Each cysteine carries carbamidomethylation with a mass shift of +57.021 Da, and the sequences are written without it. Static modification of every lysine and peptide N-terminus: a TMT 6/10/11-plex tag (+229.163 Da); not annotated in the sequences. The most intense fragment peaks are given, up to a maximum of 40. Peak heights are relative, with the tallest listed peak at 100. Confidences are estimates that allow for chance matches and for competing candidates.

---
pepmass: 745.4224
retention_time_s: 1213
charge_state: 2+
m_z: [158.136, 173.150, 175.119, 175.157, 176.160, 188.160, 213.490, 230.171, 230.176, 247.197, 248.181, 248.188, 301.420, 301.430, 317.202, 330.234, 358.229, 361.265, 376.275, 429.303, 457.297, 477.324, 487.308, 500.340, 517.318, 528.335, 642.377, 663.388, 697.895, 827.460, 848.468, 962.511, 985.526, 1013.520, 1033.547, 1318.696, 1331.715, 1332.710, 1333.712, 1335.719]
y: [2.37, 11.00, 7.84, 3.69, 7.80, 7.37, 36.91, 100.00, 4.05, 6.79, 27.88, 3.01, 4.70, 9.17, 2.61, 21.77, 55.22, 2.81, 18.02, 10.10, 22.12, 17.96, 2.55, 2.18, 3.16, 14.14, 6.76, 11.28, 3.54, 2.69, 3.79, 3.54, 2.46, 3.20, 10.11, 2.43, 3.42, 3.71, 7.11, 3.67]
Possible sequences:
1) QVANGQGETK - very high, 99%
Modified residues: only the fixed ones; Chemical formula: C57[13C]8H110N16[15N]2O21; Calculated mass: 1488.8302 Da; Matched intensity: 65%; Bonds covered: 7 of 9; Neutral mass: 1488.830 Da
Fragment annotation: tag ion 230.171; a1 330.234; b1 358.229; y1 376.275; a2 429.303; b2 457.297; y2 477.324; a3 500.340; b3 528.335; b4 642.377; y4 663.388; b6 827.460; y6 848.468; y7 962.511; a8 985.526; b8 1013.520; y8 1033.547

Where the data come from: Species of origin: Mus musculus. Peptides were generated by digestion with trypsin. Instrument = Q Exactive HF; fragmentation = HCD.